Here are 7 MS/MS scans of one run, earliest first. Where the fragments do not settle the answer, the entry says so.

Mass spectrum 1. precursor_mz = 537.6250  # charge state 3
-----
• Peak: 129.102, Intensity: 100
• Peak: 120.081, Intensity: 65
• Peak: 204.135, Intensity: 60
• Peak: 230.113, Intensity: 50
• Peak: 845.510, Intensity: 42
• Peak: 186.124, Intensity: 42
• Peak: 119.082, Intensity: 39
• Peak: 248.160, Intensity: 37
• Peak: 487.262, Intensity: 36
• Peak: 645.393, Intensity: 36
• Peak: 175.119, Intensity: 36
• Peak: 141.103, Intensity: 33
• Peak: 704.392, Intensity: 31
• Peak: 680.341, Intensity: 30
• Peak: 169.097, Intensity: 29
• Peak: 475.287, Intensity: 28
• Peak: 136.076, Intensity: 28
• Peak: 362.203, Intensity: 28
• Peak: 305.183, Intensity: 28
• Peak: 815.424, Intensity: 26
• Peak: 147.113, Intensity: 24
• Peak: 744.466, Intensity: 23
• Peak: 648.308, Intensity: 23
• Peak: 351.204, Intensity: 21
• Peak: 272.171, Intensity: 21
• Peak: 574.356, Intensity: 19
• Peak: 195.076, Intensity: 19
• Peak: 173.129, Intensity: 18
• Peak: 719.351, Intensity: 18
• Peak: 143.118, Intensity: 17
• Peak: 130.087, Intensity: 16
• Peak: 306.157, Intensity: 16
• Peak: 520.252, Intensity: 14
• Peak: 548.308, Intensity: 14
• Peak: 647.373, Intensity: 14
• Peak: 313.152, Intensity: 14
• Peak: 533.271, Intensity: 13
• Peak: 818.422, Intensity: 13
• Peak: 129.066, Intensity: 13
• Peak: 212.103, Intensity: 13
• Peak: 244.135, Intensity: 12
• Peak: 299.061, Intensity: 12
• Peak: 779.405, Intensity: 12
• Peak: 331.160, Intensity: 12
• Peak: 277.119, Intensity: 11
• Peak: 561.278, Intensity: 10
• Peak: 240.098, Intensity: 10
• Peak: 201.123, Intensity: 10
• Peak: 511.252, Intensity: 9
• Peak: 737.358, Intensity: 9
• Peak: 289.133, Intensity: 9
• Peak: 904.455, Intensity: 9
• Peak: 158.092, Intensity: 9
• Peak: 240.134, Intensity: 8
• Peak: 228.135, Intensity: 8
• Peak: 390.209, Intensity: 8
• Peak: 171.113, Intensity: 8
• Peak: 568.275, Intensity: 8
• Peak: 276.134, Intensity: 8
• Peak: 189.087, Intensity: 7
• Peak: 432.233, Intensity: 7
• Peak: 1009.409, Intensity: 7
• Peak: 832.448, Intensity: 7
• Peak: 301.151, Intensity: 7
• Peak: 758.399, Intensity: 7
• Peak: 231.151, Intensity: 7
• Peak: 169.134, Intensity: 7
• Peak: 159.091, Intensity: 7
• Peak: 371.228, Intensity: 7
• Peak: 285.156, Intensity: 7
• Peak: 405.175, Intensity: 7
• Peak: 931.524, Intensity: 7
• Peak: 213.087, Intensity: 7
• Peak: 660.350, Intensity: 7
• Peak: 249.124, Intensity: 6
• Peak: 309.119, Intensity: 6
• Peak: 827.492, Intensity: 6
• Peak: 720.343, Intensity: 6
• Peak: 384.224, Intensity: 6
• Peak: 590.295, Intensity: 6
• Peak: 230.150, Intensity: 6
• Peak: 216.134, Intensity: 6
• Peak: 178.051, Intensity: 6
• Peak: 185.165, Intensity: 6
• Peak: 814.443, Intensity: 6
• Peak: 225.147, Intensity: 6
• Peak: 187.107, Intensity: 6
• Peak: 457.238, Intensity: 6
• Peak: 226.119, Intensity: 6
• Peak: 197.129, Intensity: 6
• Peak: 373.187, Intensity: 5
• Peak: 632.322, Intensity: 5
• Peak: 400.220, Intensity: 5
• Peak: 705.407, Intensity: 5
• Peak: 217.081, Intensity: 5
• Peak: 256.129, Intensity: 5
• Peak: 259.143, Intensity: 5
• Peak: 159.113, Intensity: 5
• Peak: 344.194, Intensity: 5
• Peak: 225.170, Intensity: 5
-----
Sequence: KFEAGFVQGVK(cam)DTK
Assignment confidence: 55%
Lower-ranked matches: KFEAGFVQGVKD(cam)TK, probability 10%; KFEAGFVQGVKDTK(cam), probability 5%
Too few site-determining ions to place the modification firmly.
Neutral mass: 1609.853 Da
Assignments (best match):
* 129.102 = y1-H2O+
* 120.081 = immonium F
* 230.113 = b4-NH3++
* 248.160 = y2+
* 704.392 = y6+
* 680.341 = b6+
* 815.424 = y7-NH3+
* 147.113 = y1+
* 130.087 = y1-NH3+
* 548.308 = y4+
* 647.373 = y5+
* 533.271 = b5+
* 779.405 = b7+
* 390.209 = b7++
* 276.134 = int(AGF)
* 832.448 = y7+
* 285.156 = int(VQG)
* 405.175 = int(FEAG)
* 931.524 = y8+
* 384.224 = int(VQGV)
* 230.150 = y2-H2O+
* 814.443 = y7-H2O+
* 457.238 = int(GVK(cam)D)
* 400.220 = int(VK(cam)D)
* 259.143 = b2-NH3+

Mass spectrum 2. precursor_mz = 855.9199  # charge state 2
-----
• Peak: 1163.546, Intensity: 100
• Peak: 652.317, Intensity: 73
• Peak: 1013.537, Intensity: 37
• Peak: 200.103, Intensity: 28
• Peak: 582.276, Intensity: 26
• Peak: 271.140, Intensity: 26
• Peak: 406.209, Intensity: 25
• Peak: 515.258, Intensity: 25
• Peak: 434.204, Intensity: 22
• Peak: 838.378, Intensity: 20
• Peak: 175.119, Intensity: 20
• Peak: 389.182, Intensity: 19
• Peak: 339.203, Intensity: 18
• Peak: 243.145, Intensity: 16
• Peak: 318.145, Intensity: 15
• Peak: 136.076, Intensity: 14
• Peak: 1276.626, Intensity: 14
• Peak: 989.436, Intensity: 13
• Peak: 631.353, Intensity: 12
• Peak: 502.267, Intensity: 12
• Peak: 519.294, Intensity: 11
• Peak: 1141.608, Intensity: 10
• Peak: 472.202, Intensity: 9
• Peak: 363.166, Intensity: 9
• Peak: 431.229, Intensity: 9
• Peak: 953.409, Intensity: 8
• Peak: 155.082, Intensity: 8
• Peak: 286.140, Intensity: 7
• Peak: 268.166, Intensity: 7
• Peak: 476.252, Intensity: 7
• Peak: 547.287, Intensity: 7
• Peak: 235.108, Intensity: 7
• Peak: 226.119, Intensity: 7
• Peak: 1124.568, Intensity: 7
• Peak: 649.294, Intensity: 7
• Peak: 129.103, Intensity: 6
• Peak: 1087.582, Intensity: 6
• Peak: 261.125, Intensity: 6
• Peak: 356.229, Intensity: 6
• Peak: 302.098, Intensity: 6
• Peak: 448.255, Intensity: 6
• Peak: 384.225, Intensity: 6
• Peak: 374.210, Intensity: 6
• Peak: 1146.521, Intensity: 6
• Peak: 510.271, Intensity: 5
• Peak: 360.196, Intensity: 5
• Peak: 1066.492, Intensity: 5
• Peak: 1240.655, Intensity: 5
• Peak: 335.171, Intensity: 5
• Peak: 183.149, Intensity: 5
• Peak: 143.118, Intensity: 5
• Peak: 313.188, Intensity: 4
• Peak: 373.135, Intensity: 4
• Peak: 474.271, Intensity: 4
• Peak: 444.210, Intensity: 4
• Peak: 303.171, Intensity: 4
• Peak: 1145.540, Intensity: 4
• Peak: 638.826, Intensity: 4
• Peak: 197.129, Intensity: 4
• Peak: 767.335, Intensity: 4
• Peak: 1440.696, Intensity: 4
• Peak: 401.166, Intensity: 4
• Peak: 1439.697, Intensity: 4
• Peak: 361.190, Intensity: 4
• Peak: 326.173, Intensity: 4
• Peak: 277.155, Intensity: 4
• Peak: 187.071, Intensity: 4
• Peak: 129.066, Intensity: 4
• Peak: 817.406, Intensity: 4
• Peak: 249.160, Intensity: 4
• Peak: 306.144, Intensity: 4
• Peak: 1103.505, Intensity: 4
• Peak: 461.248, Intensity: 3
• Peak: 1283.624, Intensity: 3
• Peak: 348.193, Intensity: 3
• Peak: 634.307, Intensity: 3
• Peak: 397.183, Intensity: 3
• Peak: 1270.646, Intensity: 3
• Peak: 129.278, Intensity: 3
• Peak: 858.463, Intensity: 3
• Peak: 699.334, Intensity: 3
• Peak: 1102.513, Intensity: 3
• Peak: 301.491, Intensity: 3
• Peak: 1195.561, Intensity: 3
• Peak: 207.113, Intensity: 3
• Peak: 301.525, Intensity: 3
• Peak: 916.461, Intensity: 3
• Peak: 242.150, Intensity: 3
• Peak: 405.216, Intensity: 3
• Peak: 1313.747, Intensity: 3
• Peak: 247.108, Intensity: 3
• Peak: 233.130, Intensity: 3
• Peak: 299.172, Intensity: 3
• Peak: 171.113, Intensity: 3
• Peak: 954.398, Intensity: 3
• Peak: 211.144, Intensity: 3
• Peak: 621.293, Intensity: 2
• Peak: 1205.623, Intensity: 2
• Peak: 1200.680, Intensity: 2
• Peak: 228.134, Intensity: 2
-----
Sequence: AGAAYLPLDADHPQDR via the M+1 peak
Assignment confidence: 99%
Mods: none
Monoisotopic mass: 1708.8169 Da
Backbone bonds with an ion: 11 of 15
From protein: Amino acid adenylation domain-containing protein (OGH68_30815, A0ABY6IFC3)
Neutral mass: 1709.825 Da (M+1 peak)
Residues whose order the peaks leave open: A1-G2, A10-D11, P13-D15
Assignments:
* 1163.546 = y10+
* 652.317 = y5+
* 200.103 = b3+
* 582.276 = y10++
* 271.140 = b4+
* 406.209 = a5+
* 515.258 = y4+
* 434.204 = b5+
* 838.378 = y7+
* 175.119 = y1+
* 243.145 = a4+
* 136.076 = immonium Y
* 1276.626 = y11+
* 519.294 = a6+
* 363.166 = int(GAAY)
* 953.409 = y8+
* 547.287 = b6+
* 235.108 = int(AY)
* 226.119 = int(PQ)
* 649.294 = int(PLDADH)
* 302.098 = int(DAD)
* 374.210 = int(YLP)
* 1146.521 = y10-NH3+
* 1066.492 = y9+
* 183.149 = int(LP-CO)
* 1145.540 = y10-H2O+
* 1440.696 = y12+ isotope
* 1439.697 = y12+
* 326.173 = int(PLD)
* 277.155 = int(YL)
* 187.071 = int(DA)
* 129.066 = b2+
* 249.160 = int(YL-CO)
* 306.144 = int(AAY)
* 348.193 = int(AYL)
* 634.307 = y5-H2O+
* 207.113 = int(AY-CO)
* 211.144 = int(LP)

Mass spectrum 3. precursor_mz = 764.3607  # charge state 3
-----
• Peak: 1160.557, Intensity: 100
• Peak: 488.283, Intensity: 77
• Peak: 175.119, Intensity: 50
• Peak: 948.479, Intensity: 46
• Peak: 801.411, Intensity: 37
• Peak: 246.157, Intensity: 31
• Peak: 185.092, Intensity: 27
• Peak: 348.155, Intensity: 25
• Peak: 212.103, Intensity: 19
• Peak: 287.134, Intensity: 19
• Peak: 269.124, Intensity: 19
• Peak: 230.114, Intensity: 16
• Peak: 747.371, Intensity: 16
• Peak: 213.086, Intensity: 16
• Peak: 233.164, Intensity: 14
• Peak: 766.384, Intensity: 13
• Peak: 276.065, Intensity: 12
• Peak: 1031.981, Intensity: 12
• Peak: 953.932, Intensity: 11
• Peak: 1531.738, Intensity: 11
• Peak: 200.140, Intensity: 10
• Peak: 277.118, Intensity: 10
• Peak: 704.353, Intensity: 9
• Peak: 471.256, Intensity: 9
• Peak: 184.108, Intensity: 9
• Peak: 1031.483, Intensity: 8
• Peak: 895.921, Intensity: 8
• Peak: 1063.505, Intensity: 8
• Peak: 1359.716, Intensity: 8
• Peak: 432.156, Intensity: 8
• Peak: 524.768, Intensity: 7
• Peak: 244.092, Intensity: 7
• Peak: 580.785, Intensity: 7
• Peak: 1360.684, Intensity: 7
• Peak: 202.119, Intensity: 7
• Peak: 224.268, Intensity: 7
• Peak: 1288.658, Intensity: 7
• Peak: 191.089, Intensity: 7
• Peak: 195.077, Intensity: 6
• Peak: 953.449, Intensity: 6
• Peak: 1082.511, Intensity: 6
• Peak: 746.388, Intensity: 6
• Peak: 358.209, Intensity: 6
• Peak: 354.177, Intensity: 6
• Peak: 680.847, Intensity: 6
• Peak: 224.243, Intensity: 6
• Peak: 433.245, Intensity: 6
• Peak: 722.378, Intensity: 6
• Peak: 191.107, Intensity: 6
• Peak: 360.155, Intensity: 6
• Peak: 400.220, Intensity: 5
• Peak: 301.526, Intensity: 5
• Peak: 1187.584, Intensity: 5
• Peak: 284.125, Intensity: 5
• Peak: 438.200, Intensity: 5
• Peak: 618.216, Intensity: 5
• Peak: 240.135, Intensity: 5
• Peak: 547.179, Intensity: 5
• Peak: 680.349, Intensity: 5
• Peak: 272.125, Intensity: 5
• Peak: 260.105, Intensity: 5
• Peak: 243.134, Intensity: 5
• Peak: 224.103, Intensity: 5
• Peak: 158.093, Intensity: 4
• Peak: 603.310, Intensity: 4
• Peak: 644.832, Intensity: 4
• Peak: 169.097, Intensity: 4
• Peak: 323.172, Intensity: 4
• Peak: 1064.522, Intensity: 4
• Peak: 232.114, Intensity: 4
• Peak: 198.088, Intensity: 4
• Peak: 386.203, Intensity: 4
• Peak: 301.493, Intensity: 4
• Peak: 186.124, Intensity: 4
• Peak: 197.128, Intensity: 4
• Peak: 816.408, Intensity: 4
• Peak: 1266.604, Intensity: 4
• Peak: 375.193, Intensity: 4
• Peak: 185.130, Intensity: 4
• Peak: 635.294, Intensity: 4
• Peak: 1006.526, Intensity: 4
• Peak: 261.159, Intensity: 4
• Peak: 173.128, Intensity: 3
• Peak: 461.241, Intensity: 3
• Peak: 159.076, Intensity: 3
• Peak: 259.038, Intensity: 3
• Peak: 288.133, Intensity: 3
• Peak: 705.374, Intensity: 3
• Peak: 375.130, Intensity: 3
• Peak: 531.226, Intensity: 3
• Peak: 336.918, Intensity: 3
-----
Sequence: (cam)-ATGVDC(cam)VGDAKPDFPTDLEAR
Assignment confidence: 70%
Neutral mass: 2290.060 Da
Assignments:
* 1160.557 = y10+
* 488.283 = y4+
* 175.119 = y1+
* 948.479 = y8+
* 801.411 = y7+
* 246.157 = y2+
* 185.092 = int(PD-CO)
* 212.103 = b2-H2O+
* 287.134 = b3+
* 269.124 = b3-H2O+
* 230.114 = b2+
* 213.086 = int(PD)
* 276.065 = int(DC(cam))
* 1031.981 = y19++ isotope
* 1531.738 = y14+
* 200.140 = int(AK)
* 704.353 = y6+
* 471.256 = y4-NH3+
* 1031.483 = y19++
* 895.921 = y16++
* 1063.505 = y9+
* 432.156 = int(GVDC(cam))
* 244.092 = int(GDA)
* 580.785 = y10++
* 202.119 = a2+
* 1288.658 = y11+
* 358.209 = a4+
* 680.847 = y12++ isotope
* 360.155 = int(PDF)
* 680.349 = y12++
* 272.125 = int(GVD)
* 260.105 = int(C(cam)V)
* 243.134 = int(LE)
* 158.093 = y1-NH3+
* 603.310 = y5+
* 644.832 = y11++
* 232.114 = int(C(cam)V-CO)
* 386.203 = b4+
* 159.076 = int(TG)

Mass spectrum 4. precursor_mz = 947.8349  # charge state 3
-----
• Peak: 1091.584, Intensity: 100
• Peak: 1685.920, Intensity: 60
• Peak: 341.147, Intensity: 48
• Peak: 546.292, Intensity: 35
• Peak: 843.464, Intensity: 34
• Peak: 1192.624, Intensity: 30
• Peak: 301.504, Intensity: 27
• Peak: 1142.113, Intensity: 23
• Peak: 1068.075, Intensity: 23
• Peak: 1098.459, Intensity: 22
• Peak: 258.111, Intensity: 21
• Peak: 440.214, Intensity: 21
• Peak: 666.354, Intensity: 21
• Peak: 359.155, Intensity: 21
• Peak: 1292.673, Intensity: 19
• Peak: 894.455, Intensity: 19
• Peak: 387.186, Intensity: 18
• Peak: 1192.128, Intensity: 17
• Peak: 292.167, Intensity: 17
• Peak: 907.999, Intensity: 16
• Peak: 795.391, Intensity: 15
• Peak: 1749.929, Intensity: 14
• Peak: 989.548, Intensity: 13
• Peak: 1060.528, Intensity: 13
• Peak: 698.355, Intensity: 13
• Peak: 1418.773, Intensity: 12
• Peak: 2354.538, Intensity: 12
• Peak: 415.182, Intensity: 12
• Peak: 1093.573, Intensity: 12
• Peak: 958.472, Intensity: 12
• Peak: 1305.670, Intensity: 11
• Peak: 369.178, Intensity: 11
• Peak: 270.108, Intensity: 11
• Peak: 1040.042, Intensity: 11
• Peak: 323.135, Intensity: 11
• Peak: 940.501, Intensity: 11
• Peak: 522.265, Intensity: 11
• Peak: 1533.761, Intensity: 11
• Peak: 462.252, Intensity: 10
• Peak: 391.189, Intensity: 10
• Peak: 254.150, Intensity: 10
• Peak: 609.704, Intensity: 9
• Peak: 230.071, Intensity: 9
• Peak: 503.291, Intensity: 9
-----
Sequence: ADATVTFGTYKPGLLVDPAKEYAGTVR via the M+1 peak
Assignment confidence: 90%
Mods: none
Monoisotopic mass: 2839.4756 Da
Backbone bonds with an ion: 12 of 26
Neutral mass: 2840.483 Da (M+1 peak)
Residues whose order the peaks leave open: A1-A3, T6-F7, G8-K11, P12-L14, V16-D17, P18-A19, A23-R27
Assignments:
* 1091.584 = y10+
* 1685.920 = y16+
* 341.147 = b4-H2O+
* 546.292 = y10++
* 843.464 = y16++
* 1192.624 = y22++ isotope
* 1068.075 = y20++
* 258.111 = b3+
* 440.214 = b5-H2O+
* 666.354 = y6+
* 359.155 = b4+
* 387.186 = int(DATV)
* 1192.128 = y22++
* 292.167 = int(YK)
* 795.391 = y7+
* 1749.929 = b17+
* 1418.773 = y13+
* 1305.670 = y12+
* 462.252 = y8++
* 503.291 = y5+

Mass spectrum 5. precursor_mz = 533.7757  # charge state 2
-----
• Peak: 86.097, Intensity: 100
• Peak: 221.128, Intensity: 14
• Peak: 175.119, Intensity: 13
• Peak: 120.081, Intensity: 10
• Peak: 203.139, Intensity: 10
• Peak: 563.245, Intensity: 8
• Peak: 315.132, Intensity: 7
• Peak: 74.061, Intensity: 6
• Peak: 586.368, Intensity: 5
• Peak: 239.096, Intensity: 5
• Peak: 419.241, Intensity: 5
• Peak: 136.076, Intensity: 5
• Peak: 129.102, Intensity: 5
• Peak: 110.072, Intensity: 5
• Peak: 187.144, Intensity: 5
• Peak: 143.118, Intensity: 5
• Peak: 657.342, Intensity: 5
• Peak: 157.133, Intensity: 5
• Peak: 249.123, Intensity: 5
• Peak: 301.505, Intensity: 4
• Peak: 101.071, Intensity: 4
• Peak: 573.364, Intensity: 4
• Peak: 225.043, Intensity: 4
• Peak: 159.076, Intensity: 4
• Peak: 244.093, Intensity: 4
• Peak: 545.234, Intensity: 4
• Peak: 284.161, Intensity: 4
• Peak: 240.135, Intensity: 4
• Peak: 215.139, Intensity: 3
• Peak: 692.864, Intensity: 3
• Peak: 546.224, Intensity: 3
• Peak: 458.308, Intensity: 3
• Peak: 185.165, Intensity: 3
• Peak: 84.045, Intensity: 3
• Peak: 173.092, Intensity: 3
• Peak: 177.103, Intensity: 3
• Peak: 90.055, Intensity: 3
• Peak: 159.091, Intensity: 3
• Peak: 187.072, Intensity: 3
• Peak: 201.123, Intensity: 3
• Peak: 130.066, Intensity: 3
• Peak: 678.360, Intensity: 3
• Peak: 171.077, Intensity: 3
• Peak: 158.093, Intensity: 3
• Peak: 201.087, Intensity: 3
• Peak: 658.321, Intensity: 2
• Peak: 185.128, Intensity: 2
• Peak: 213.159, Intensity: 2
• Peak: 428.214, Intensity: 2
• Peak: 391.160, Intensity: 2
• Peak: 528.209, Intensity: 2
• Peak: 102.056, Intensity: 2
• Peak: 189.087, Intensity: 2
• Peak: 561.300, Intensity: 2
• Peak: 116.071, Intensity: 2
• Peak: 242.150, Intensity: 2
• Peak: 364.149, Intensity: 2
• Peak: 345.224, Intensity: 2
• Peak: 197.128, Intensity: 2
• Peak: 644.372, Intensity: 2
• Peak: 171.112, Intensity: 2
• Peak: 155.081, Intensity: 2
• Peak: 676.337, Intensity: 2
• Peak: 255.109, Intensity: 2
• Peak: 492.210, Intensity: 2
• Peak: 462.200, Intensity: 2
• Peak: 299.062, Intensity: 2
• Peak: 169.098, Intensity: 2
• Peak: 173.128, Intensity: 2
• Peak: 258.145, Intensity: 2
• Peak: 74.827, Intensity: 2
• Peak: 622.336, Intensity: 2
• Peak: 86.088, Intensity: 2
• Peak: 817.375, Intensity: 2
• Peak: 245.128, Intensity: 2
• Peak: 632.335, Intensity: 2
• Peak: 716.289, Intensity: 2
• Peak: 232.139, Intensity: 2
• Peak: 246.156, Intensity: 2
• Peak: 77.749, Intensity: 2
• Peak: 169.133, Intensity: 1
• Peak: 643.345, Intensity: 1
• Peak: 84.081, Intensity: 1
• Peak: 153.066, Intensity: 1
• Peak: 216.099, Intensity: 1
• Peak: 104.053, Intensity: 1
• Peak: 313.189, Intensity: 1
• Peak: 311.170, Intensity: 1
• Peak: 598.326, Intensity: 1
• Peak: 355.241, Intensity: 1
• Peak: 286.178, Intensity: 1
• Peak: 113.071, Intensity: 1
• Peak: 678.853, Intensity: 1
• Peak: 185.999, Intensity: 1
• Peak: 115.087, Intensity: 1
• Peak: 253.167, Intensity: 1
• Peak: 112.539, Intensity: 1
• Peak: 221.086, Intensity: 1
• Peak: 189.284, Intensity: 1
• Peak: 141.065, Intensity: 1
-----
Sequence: TFN(deam)QALSTLA
Assignment confidence: 80%
Neutral mass: 1065.537 Da
Assignments:
* 86.097 = immonium L/I
* 221.128 = a2+
* 120.081 = immonium F
* 203.139 = y2+
* 563.245 = b5+
* 315.132 = int(N(deam)QA)
* 74.061 = a1+
* 187.144 = int(TL-CO)
* 249.123 = b2+
* 101.071 = immonium Q
* 244.093 = int(N(deam)Q)
* 545.234 = b5-H2O+
* 215.139 = int(TL)
* 546.224 = b5-NH3+
* 84.045 = immonium Q-NH3
* 90.055 = y1+
* 201.123 = int(LS)
* 171.077 = int(ST-H2O)
* 658.321 = b6-H2O+
* 185.128 = y2-H2O+
* 428.214 = int(N(deam)QAL)
* 391.160 = int(FN(deam)Q)
* 189.087 = int(ST)
* 364.149 = b3+
* 197.128 = int(TL-H2O)
* 676.337 = b6+
* 492.210 = b4+
* 462.200 = int(FN(deam)QA)
* 173.128 = int(LS-CO)
* 216.099 = int(N(deam)Q-CO)
* 313.189 = int(QAL)
* 286.178 = y3-H2O+

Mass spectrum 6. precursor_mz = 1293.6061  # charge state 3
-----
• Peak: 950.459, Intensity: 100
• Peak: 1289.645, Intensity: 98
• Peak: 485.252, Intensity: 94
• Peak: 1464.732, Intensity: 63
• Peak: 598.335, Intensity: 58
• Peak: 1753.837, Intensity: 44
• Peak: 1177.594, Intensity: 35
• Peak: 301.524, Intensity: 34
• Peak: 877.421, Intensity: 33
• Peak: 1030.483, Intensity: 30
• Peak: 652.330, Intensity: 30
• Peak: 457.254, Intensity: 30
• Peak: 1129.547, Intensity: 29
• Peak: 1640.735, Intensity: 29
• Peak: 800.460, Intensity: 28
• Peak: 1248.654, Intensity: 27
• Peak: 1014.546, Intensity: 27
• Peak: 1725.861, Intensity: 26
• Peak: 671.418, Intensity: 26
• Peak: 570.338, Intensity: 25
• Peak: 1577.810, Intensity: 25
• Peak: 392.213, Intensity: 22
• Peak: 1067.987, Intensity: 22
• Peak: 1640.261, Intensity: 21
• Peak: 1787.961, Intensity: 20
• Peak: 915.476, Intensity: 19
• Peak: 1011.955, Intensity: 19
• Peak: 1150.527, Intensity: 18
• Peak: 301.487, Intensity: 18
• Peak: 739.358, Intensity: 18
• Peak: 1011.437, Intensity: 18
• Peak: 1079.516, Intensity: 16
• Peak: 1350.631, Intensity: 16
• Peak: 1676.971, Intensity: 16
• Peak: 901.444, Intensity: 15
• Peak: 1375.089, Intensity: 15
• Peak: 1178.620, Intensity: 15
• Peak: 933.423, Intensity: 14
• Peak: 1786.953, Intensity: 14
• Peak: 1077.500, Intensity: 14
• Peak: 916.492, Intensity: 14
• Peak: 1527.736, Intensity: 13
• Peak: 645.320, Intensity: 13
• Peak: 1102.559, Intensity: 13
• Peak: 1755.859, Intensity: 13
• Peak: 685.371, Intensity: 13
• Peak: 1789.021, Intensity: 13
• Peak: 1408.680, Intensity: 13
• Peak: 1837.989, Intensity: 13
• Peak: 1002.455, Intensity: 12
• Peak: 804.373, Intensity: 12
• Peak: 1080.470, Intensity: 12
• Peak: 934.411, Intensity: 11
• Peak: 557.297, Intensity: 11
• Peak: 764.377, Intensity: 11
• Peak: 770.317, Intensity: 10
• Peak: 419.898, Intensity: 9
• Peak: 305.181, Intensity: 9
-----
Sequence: TFVHISTDEVYGSIDEGSWPETHPLEPNSPYSSAK via the M+2 peak
Assignment confidence: 90%
Mods: none
Monoisotopic mass: 3875.7802 Da
Backbone bonds with an ion: 15 of 34
From protein: dTDP-glucose 4,6-dehydratase (rfbB, A0ABY6I541)
Neutral mass: 3877.796 Da (M+2 peak)
Residues whose order the peaks leave open: T1-H4, T7-D8, Y11-W19, P20-E21, T22-H23, P24-L25, P27-N28, P30-Y31, S33-K35
Assignments:
* 950.459 = y9+
* 1289.645 = y12+
* 485.252 = b4+
* 598.335 = b5+
* 1753.837 = y16+
* 877.421 = y16++
* 1030.483 = b9+
* 652.330 = y6+
* 457.254 = a4+
* 1129.547 = b10+
* 570.338 = a5+
* 392.213 = y4+
* 1640.261 = y30++
* 739.358 = y7+
* 1079.516 = y10+
* 901.444 = b8+
* 933.423 = y9-NH3+
* 1527.736 = y14+
* 645.320 = y12++
* 685.371 = b6+
* 1408.680 = y13-H2O+
* 764.377 = y14++
* 305.181 = y3+

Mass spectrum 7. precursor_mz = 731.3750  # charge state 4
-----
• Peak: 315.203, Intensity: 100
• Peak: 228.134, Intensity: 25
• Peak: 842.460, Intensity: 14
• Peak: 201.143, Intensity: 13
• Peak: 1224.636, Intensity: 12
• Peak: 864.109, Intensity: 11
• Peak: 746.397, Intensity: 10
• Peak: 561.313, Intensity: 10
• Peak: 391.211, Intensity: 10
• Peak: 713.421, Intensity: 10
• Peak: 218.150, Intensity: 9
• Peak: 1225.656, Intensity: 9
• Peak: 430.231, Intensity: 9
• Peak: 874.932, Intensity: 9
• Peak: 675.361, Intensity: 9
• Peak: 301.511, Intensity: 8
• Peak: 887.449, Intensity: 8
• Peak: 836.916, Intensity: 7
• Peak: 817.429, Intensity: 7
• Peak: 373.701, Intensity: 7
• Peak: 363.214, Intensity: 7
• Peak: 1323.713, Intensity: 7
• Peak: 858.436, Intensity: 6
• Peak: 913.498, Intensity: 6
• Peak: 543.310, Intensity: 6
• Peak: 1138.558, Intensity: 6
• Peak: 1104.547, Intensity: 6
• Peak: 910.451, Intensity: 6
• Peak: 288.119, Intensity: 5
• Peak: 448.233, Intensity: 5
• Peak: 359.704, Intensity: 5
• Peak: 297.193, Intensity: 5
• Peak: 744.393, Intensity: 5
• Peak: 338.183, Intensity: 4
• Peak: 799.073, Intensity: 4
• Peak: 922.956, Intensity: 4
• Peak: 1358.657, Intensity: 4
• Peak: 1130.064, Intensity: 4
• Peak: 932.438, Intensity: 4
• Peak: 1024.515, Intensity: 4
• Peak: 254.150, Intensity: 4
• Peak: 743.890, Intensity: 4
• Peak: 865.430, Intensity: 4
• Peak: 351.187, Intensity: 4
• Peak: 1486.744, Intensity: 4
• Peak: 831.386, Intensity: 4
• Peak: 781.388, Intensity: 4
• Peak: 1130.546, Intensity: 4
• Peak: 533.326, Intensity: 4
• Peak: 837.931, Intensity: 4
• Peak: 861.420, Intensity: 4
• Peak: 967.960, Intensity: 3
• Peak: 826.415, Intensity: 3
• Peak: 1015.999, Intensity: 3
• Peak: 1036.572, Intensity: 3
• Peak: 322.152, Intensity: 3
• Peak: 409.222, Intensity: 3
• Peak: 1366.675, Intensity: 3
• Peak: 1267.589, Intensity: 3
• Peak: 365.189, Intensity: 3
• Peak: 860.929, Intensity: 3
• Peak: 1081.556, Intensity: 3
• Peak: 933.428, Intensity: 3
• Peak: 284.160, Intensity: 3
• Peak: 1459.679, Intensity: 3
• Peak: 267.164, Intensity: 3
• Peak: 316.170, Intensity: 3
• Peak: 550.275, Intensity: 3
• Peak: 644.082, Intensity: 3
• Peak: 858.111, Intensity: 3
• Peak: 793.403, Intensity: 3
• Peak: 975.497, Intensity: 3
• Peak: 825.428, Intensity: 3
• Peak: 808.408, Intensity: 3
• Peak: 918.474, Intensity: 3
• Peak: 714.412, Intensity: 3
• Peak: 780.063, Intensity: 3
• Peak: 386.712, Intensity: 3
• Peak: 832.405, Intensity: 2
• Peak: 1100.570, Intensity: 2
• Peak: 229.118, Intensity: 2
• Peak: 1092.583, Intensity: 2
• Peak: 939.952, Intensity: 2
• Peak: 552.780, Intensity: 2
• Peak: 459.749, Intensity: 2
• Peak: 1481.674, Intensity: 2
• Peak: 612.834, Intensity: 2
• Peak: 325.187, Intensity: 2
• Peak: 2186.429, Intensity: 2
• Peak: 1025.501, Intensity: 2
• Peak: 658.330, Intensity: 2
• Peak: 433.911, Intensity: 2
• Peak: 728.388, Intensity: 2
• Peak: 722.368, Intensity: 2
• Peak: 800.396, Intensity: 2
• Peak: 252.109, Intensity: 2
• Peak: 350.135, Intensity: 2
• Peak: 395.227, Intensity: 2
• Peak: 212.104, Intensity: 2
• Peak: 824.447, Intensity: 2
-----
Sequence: NLPVGHGLNAATGEYVDM(cam)IAEGIIDPAK
Assignment confidence: 10%
Lower-ranked matches: NLPVGH(cam)GLNAATGEYVDMIAEGIIDPAK, probability 10%; NLPVGHGLNAATGE(cam)YVDMIAEGIIDPAK, probability 10%; NLPVGHGLNAATGEYVD(cam)MIAEGIIDPAK, probability 5%
Too few site-determining ions to place the modification firmly.
Neutral mass: 2921.471 Da
Assignments (best match):
* 315.203 = y3+
* 228.134 = b2+
* 842.460 = y8+
* 561.313 = int(PVGHGL)
* 391.211 = int(PVGH)
* 713.421 = y7+
* 218.150 = y2+
* 430.231 = y4+
* 675.361 = b7+
* 913.498 = y9+
* 543.310 = y5+
* 288.119 = int(TGE)
* 448.233 = int(PVGHG)
* 297.193 = a3+
* 338.183 = b7++
* 254.150 = int(PVG)
* 860.929 = y15++
* 825.428 = y8-NH3+
* 939.952 = y17++
* 325.187 = b3+
* 658.330 = b7-NH3+
* 252.109 = int(GHG)
* 350.135 = int(GEY)
* 824.447 = y8-H2O+

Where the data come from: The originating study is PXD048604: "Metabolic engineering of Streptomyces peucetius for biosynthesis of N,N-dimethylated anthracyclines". This sample is of Streptomyces peucetius subsp. caesius origin. The peptides come from proteins digested with trypsin. Precursors were fragmented using HCD; instrument: Q Exactive HF.